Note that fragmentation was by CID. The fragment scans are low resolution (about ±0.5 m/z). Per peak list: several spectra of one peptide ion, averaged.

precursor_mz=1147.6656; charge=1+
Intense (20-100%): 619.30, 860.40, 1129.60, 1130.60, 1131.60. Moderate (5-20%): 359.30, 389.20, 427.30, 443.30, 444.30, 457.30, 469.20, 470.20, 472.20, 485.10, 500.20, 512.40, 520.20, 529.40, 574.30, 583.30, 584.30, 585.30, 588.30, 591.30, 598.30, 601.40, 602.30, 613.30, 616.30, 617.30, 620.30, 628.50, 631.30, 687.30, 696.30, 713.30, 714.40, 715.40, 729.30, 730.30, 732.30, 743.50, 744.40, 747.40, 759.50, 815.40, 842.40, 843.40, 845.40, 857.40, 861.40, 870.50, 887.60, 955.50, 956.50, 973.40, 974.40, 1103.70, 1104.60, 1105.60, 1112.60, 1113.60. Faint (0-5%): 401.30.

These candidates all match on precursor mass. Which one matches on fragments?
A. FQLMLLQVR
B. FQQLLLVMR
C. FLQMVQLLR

Best fit: C

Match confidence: 99%
Ion assignments: precursor-NH3 at 1130.60 | precursor-H2O at 1129.60 | b(7) at 860.40 | b(5) at 619.30 | b(8) at 973.40 | b(3) at 389.20 | b(6) at 747.40 | b(4) at 520.20 | b(7)-H2O at 842.40 | y(6) at 759.50 | y(7)-NH3 at 870.50 | b(6)-H2O at 729.30 | b(7) iso1 at 861.40 | b(8)-H2O at 955.50 | b(8) iso1 at 974.40 | b(5) iso1 at 620.30